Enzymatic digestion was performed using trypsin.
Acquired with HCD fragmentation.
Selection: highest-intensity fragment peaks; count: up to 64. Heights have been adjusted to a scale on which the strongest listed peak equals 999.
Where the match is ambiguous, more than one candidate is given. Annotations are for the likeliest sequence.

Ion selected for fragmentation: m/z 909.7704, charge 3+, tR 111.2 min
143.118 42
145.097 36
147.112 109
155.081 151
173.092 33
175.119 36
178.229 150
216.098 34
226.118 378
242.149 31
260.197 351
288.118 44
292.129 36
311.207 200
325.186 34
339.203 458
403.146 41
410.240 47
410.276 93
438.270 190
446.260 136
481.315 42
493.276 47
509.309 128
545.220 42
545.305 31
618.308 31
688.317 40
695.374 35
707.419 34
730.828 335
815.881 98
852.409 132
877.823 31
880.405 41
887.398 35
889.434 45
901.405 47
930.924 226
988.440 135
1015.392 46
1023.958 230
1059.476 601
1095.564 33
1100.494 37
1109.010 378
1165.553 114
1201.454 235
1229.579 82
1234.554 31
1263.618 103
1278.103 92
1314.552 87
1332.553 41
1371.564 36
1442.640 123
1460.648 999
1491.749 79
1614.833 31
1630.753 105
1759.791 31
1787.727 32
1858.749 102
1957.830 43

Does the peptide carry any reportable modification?
No, there is none to report.

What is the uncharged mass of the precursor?
2726.289 Da; that is (m/z − 1.00728) times 3.

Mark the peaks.
147.112 y1
260.197 y2
446.260 y4
618.308 y6
889.434 y8
1234.554 y11
1460.648 y13
730.828 y13²⁺
1630.753 y15
815.881 y15²⁺
1759.791 y16
880.405 y16²⁺
930.924 y17²⁺
988.440 y18²⁺
1023.958 y19²⁺
1059.476 y20²⁺
1109.010 y21²⁺
1165.553 y22²⁺
1229.579 y24²⁺
1278.103 y25²⁺
852.409 y25³⁺
173.092 b2
1442.640 y13-H2O
1100.494 y21-NH3²⁺
155.081 b2-H2O
493.276 b6-H2O
145.097 a2
242.149 a3
226.118 int(PGA)
288.118 int(ADT)
339.203 int(PGAL)
403.146 int(DTEG)
438.270 int(PGALV)
509.309 int(PGALVA)

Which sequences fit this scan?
{"ATPGALVAADTEGIPEETDRDGDADLK": "99%"}